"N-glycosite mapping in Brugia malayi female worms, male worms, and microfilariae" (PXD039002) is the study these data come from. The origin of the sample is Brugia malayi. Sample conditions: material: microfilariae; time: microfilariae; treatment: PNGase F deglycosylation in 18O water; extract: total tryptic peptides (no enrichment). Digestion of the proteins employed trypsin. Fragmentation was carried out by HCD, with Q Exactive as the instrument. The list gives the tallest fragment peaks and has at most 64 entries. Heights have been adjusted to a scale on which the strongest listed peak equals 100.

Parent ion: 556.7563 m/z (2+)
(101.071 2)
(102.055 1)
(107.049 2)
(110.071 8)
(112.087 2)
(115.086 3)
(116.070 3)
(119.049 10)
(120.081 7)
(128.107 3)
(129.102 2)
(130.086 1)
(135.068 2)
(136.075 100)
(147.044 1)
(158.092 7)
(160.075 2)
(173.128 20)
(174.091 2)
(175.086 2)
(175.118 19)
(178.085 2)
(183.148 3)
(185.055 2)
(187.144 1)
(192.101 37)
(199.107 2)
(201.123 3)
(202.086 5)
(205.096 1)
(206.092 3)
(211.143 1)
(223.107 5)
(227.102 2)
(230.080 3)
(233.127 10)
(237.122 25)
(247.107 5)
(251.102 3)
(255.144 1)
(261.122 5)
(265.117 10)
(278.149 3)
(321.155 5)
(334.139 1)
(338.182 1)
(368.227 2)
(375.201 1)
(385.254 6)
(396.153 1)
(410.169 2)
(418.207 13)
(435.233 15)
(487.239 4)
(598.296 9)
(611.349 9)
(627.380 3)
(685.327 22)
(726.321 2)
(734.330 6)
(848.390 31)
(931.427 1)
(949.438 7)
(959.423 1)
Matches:
1. YTYSYPYR, 0.99
Modifications: none | Theoretical neutral mass: 1111.4975 Da | Bonds covered: 7 of 7 | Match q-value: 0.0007 | Protein match: Bm9618 (Bm9618, A0A0H5S5G3) | Position in protein: 134-141 | Protein's organism: Brugia malayi | Measured neutral mass: 1111.498 Da | Order taken from the database: none
Fragment ions: imm(R-NH3) at 112.087 | imm(Y) at 136.075 | y1-NH3 at 158.092 | y1 at 175.118 | int(YS-CO) at 223.107 | int(YP-CO) at 233.127 | a2 at 237.122 | b2-H2O at 247.107 | int(YS) at 251.102 | int(YP) at 261.122 | b2 at 265.117 | y2-NH3 at 321.155 | y2 at 338.182 | b3-H2O at 410.169 | y3-NH3 at 418.207 | y3 at 435.233 | y4 at 598.296 | y5 at 685.327 | y6 at 848.390 | y7-H2O at 931.427 | y7 at 949.438